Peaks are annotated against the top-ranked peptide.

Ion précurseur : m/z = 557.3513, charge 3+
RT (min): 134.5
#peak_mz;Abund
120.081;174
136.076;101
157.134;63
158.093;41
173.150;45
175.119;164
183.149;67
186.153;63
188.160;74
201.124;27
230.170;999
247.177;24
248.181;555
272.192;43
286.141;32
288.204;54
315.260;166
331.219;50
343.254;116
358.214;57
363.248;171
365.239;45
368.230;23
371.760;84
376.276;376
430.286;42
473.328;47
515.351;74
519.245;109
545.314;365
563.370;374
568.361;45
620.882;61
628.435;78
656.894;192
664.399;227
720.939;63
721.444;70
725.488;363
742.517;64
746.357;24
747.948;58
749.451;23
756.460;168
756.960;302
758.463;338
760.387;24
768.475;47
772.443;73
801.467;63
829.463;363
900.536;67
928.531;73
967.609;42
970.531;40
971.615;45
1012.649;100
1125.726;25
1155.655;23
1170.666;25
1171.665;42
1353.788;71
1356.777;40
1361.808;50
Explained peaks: 376.276 [y1]; 742.517 [y4]; 371.760 [y4 2+]; 1012.649 [y8]; 1125.726 [y9]; 563.370 [y9 2+]; 620.882 [y10 2+]; 664.399 [y11 2+]; 343.254 [b1]; 430.286 [b2]; 545.314 [b3]; 772.443 [b6]; 829.463 [b7]; 928.531 [b8]; 515.351 [y2-NH3]; 628.435 [y3-NH3]; 725.488 [y4-NH3]; 363.248 [y4-NH3 2+]; 315.260 [a1]; 801.467 [a7]; 900.536 [a8]; 286.141 [int DLG]; 230.170 [tag ion]
Likeliest peptide: [+229.1629]-ISDLGGGVPLRK[+229.1629]
ID confidence: very strong
Calculated monoisotopic mass: 1669.0292 Da; Precursor mass error: +1.7 ppm; Explained intensity: 55%; Bonds covered: 8 of 11; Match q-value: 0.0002; Protein: [Pyruvate dehydrogenase (acetyl-transferring)] kinase isozyme 3, mitochondrial (PDK3, Q15120)

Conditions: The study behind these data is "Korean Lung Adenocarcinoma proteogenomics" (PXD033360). Organism(s): Homo sapiens. Sample conditions: material: lung tissue; clinical group: never-smoker lung adenocarcinoma without EGFR or ALK alteration; extract: tryptic peptides, high-pH reversed-phase fraction, global proteome; fraction: 19. Digestion: trypsin. Instrument = Q Exactive; fragmentation = HCD.